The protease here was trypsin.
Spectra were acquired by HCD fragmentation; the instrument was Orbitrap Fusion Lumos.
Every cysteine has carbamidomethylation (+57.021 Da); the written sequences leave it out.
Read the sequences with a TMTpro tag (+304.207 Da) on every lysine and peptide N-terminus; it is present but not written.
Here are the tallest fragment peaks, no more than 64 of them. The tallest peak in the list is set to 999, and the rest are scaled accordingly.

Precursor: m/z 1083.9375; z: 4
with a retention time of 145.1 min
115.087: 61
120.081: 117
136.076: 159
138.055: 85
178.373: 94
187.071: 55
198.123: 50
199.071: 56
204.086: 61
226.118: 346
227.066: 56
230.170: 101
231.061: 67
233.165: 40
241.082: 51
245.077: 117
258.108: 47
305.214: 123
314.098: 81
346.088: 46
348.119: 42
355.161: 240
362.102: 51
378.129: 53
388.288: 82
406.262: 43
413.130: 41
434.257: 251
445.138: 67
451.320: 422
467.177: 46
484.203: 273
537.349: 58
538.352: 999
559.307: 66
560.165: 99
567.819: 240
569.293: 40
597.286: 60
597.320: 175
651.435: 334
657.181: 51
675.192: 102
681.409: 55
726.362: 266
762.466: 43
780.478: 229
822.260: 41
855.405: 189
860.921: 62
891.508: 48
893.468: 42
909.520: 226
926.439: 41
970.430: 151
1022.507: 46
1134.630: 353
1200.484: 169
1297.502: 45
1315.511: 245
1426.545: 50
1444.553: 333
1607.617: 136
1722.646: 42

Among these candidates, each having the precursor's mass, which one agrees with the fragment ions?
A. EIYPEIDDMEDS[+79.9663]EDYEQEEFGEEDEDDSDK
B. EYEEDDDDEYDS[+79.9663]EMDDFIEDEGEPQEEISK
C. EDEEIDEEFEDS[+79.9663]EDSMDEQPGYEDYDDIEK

Select B (EYEEDDDDEYDS[+79.9663]EMDDFIEDEGEPQEEISK).

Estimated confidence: 0.99
Identified fragments: y2 538.352, y1 451.320, y7 1134.630, internal PQ 226.118, y3 651.435, b9 1444.553, internal EPQE 484.203, b3 726.362, b1 434.257, b8 1315.511, internal EPQ 355.161, y7(2+) 567.819, y4 780.478, y5 909.520, b4 855.405, b2 597.320, b7 1200.484, immonium Y 136.076, b5 970.430, b10 1607.617, intact tag 305.214, immonium F 120.081, internal ED 245.077, internal DD 231.061, y7-NH3(2+) 559.307, internal PQEEI 597.286, internal ED-H2O 227.066, internal EG 187.071, internal DDF 378.129, internal MDD 362.102, b9-H2O 1426.545, internal PQ-CO 198.123, y5-H2O 891.508, internal QE 258.108, internal DDD 346.088, b8-H2O 1297.502, a1 406.262, y4-H2O 762.466, b11 1722.646